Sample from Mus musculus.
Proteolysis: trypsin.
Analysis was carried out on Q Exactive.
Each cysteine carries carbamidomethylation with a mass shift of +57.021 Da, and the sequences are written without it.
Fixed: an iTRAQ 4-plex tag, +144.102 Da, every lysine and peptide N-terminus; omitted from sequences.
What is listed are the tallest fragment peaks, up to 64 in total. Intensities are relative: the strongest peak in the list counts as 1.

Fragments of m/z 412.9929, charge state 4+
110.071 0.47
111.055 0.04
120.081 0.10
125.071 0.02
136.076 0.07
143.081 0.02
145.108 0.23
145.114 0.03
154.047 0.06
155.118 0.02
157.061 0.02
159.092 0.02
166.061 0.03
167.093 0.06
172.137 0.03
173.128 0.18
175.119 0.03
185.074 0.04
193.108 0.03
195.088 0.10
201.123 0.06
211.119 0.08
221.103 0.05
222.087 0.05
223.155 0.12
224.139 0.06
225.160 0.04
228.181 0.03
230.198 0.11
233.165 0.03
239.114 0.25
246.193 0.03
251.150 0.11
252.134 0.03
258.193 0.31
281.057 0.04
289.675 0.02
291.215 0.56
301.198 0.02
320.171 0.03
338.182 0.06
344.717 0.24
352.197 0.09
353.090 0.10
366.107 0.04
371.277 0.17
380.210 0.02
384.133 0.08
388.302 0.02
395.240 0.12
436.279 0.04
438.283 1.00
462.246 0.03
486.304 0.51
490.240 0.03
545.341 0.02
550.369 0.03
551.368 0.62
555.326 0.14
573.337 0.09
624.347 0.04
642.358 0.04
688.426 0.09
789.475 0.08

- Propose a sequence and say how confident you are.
  1) LLDSSTVTHLFK (confidence 0.99)

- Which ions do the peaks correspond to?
  291.215 -> y1 | 438.283 -> y2 | 551.368 -> y3 | 688.426 -> y4 | 344.717 -> y4^2 | 789.475 -> y5 | 395.240 -> y5^2 | 258.193 -> b1 | 371.277 -> b2 | 486.304 -> b3 | 573.337 -> b4 | 555.326 -> b4-18 | 642.358 -> b5-18 | 230.198 -> a1 | 545.341 -> a4 | 173.128 -> int TV-28 | 201.123 -> int TV | 211.119 -> int TH-28 | 221.103 -> int TH-18 | 223.155 -> int HL-28 | 239.114 -> int TH | 251.150 -> int HL | 320.171 -> int VTH-18 | 338.182 -> int VTH | 352.197 -> int THL | 110.071 -> imm(H) | 120.081 -> imm(F) | 145.108 -> whole tag

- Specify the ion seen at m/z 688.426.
  Assignment for m/z 688.426: y4, i.e. the last 4 residues (HLFK), charge 1+.